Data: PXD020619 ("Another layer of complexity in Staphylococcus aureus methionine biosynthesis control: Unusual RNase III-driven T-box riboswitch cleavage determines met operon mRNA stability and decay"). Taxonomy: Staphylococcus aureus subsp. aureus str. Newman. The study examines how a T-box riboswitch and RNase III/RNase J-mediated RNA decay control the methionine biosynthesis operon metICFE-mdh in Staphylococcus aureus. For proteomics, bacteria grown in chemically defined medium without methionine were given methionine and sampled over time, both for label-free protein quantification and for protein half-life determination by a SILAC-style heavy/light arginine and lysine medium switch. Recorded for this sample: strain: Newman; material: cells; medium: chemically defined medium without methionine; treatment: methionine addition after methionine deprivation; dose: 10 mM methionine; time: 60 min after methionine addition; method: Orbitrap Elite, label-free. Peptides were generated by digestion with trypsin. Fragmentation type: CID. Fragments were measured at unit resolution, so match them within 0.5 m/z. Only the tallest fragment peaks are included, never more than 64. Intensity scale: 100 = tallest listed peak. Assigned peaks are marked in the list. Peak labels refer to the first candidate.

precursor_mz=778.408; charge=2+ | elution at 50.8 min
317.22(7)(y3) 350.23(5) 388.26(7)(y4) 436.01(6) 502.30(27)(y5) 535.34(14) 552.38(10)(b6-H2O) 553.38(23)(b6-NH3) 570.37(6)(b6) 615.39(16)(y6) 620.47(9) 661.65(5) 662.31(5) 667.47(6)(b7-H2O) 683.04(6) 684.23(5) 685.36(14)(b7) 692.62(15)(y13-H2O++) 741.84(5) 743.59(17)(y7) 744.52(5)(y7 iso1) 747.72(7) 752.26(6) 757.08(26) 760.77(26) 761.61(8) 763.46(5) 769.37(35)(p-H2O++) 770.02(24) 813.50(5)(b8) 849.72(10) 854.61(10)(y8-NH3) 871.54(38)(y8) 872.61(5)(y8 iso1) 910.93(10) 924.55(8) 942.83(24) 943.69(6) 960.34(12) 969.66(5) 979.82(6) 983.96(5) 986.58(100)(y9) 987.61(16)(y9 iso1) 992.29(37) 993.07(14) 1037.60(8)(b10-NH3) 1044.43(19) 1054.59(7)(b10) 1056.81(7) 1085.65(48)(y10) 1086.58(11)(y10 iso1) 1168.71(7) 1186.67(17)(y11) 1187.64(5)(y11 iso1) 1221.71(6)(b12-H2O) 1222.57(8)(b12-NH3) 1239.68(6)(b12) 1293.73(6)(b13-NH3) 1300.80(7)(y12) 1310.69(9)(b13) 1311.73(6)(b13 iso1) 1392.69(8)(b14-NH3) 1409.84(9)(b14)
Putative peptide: GPTNTVDQQINAAVK
Probability: 99%
Modifications: none; Molecular formula: C65H110N20O24; Calculated monoisotopic mass: 1554.8002 Da; Share of listed intensity explained: 61%; Bonds covered: 12 of 14; From protein: Probable transglycosylase IsaA (isaA, A6QK59); Neutral mass: 1554.801 Da; Peptide ends: one end was not made by the enzyme; Stretches of unproven order: G1-T3